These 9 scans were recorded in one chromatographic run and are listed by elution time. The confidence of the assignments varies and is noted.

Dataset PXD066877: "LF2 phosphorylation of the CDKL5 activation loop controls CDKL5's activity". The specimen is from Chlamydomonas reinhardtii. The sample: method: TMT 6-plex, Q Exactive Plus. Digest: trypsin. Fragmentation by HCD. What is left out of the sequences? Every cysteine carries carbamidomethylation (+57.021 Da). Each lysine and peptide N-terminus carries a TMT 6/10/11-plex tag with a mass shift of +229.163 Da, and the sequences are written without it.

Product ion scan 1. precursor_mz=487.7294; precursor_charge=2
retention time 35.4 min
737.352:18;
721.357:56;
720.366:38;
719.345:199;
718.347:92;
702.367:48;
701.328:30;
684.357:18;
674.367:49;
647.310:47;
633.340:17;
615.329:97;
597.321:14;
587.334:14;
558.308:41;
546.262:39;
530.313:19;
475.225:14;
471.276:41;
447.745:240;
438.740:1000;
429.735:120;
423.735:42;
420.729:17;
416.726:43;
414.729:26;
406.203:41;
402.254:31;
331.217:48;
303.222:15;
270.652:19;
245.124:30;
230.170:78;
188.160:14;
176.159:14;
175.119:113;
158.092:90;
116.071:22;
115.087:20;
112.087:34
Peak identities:
m/z 175.119: y1
m/z 406.203: y4
m/z 331.217: b1
m/z 402.254: b2
m/z 158.092: y1-NH3
m/z 245.124: y2-NH3
m/z 475.225: y5-H3PO4
m/z 546.262: y6-H3PO4
m/z 471.276: b3-H3PO4
m/z 558.308: b4-H3PO4
m/z 615.329: b5-H3PO4
m/z 702.367: b6-H3PO4
m/z 303.222: a1
m/z 438.740: precursor-H3PO4^2
m/z 112.087: immonium R-NH3
m/z 230.170: cleaved tag
Rank 1: TAS[Phospho]SGSR
Confidence: 0.90
Also possible: none
Mods: phosphorylation on S3
Observed mass: 973.444 Da

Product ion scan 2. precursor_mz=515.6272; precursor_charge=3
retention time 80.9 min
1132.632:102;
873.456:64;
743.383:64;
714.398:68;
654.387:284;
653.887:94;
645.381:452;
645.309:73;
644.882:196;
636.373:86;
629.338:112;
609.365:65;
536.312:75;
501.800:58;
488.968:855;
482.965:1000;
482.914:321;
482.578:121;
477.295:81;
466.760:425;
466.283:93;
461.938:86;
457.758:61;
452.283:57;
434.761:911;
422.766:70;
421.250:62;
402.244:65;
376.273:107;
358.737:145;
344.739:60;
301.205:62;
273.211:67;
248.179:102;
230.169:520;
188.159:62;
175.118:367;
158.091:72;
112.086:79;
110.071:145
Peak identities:
m/z 376.273: y1
m/z 358.737: b2^2
m/z 422.766: b3^2
m/z 466.283: b4^2
m/z 501.800: b5^2
m/z 536.312: b6-H3PO4^2
m/z 482.965: precursor-H3PO4^3
m/z 230.169: cleaved tag
Rank 1: KEQSAS[Phospho]K
Confidence: 0.70
Also possible: none
Observed mass: 1543.860 Da

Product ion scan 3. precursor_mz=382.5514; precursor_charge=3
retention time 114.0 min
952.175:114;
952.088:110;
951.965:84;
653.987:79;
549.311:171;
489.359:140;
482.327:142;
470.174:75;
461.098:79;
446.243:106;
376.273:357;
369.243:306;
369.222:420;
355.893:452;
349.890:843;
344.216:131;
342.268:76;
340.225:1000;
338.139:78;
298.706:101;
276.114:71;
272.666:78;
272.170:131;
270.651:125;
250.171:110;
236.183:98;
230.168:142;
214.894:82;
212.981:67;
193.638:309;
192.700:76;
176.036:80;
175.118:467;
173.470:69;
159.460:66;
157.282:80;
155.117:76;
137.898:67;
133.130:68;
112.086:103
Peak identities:
m/z 175.118: y1
m/z 272.170: y2
m/z 369.222: y3
m/z 193.638: b1^2
m/z 298.706: b3^2
m/z 549.311: y5-H3PO4
m/z 482.327: b2-NH3
m/z 340.225: b4-H3PO4^2
m/z 349.890: precursor-H3PO4^3
m/z 112.086: immonium R-NH3
m/z 230.168: cleaved tag
Rank 1: RIPT[Phospho]PPR
Confidence: 0.90
Also possible: none
Mods: phosphorylation on T4
Observed mass: 1144.632 Da

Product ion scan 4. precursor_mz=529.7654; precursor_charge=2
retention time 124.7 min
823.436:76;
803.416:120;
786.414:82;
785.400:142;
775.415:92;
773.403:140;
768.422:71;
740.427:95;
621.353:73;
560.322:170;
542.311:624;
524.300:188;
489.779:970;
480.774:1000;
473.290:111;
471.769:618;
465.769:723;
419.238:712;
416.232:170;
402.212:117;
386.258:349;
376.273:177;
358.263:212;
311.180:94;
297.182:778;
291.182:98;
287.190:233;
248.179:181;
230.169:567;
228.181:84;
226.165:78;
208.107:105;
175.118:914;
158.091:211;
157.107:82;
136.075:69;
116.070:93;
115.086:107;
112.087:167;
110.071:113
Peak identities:
m/z 175.118: y1
m/z 419.238: y3
m/z 287.190: b1
m/z 386.258: b2
m/z 473.290: b3
m/z 157.107: y1-H2O
m/z 158.091: y1-NH3
m/z 402.212: y3-NH3
m/z 542.311: b4-H3PO4
m/z 358.263: a2
m/z 480.774: precursor-H3PO4^2
m/z 112.087: immonium R-NH3
m/z 230.169: cleaved tag
Rank 1: GVSS[Phospho]PFR
Confidence: 0.60
Also possible: none
Observed mass: 1057.516 Da

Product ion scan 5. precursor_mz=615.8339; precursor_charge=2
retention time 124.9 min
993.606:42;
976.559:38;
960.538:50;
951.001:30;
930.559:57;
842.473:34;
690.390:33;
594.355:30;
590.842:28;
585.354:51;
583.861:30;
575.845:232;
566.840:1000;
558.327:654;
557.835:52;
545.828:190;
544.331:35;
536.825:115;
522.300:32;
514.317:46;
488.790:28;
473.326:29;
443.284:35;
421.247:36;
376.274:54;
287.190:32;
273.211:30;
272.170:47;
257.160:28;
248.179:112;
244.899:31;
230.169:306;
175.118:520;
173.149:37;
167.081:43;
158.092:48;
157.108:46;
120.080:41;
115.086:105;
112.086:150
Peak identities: -
Rank 1: unassigned
Observed mass: 1229.653 Da

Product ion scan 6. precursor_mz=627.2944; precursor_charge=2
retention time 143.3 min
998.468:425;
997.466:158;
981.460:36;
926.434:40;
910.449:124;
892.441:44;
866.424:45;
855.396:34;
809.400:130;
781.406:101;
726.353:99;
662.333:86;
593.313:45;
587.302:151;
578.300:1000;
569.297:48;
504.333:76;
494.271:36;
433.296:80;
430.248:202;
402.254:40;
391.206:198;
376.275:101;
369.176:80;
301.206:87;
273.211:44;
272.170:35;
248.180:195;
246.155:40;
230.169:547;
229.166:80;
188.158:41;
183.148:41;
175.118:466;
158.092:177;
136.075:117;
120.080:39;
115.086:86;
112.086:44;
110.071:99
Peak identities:
m/z 175.118: y1
m/z 246.155: y2
m/z 494.271: y4
m/z 301.206: b1
m/z 430.248: b2
m/z 593.313: b3
m/z 158.092: y1-NH3
m/z 726.353: y6-H3PO4
m/z 855.396: y7-H3PO4
m/z 662.333: b4-H3PO4
m/z 809.400: b5-H3PO4
m/z 910.449: b6-H3PO4
m/z 273.211: a1
m/z 402.254: a2
m/z 578.300: precursor-H3PO4^2
m/z 112.086: immonium R-NH3
m/z 120.080: immonium F
m/z 136.075: immonium Y
m/z 230.169: cleaved tag
Rank 1: AEYS[Phospho]FTAR
Confidence: 0.95
Also possible: none
Mods: phosphorylation on S4
Observed mass: 1252.574 Da

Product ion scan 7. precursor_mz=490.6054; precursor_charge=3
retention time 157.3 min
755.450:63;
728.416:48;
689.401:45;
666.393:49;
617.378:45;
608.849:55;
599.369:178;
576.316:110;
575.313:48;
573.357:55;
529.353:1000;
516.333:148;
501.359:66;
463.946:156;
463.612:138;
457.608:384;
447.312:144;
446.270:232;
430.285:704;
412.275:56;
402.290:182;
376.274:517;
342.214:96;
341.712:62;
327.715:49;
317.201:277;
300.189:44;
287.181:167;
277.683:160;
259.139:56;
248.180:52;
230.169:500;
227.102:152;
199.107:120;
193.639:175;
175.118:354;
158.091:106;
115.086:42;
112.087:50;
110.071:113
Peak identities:
m/z 376.274: y1
m/z 447.312: y2
m/z 317.201: b1
m/z 430.285: b2
m/z 529.353: b3
m/z 755.450: b5
m/z 516.333: y3-H3PO4
m/z 617.378: y4-H3PO4
m/z 412.275: b2-H2O
m/z 402.290: a2
m/z 501.359: a3
m/z 199.107: PE-CO internal
m/z 227.102: PE internal
m/z 230.169: cleaved tag
Rank 1: SLVPETS[Phospho]AK
Confidence: 0.80
Also possible: SLVPET[Phospho]SAK, probability 0.10
The site of the modification is ambiguous.
Observed mass: 1468.794 Da

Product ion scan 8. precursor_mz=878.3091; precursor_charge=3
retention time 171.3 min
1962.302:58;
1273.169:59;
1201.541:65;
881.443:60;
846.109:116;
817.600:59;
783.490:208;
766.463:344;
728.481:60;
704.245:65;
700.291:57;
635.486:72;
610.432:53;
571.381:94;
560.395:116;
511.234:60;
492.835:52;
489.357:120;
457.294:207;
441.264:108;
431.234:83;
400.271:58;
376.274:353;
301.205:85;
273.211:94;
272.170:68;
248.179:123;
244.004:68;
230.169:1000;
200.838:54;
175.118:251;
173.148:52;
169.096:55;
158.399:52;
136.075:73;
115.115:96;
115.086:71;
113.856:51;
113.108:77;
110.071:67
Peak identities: -
Rank 1: unidentified
Observed mass: 2631.905 Da

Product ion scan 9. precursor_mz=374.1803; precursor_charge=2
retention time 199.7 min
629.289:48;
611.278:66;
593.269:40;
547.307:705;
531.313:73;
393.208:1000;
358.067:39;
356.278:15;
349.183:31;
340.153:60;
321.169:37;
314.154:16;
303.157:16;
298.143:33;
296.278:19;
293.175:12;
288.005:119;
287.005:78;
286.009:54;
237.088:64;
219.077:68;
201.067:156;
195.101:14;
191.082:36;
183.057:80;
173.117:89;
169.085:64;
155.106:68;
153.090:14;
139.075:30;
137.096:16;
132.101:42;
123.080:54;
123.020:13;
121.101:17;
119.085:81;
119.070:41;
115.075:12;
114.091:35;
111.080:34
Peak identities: -
Rank 1: no confident match
Observed mass: 746.346 Da